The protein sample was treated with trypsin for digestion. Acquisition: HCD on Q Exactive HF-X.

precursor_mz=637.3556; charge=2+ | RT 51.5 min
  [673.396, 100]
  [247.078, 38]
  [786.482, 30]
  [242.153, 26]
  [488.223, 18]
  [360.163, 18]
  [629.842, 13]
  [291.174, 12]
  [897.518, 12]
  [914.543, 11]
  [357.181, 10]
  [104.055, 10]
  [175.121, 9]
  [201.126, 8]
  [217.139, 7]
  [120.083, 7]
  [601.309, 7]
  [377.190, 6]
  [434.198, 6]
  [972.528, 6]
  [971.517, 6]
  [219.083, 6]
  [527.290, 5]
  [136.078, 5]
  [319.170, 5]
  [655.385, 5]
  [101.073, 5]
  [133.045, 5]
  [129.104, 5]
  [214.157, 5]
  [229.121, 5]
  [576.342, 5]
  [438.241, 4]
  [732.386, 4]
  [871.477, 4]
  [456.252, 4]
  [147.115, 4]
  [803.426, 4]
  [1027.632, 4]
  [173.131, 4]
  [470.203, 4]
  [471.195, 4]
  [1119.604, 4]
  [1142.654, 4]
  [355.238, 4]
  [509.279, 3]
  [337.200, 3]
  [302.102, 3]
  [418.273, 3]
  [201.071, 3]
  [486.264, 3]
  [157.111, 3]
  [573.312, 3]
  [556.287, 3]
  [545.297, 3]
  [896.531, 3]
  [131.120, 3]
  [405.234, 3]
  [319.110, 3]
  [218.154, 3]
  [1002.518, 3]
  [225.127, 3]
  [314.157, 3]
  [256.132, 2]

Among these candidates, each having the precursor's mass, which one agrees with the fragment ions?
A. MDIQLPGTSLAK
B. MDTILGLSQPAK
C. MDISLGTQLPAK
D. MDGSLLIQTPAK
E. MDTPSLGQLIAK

A

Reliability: 99%
Labelled peaks:
ion	m/z
imm. Q	101.073
imm. M	104.055
y1-H2O	129.104
y1	147.115
y2-NH3	201.126
int. IQ-CO	214.157
y2	218.154
a2	219.083
int. DI	229.121
int. IQ	242.153
b2	247.078
int. PGT	256.132
y7++	337.200
int. IQL	355.238
int. DIQ	357.181
b3	360.163
y4	418.273
int. PGTSL	456.252
b4-NH3	471.195
b4	488.223
int. PGTSLA	527.290
a5	573.312
y6	576.342
b5	601.309
y7-H2O	655.385
y7	673.396
y8	786.482
y9-H2O	896.531
y9-NH3	897.518
y9	914.543
y10	1027.632
y11	1142.654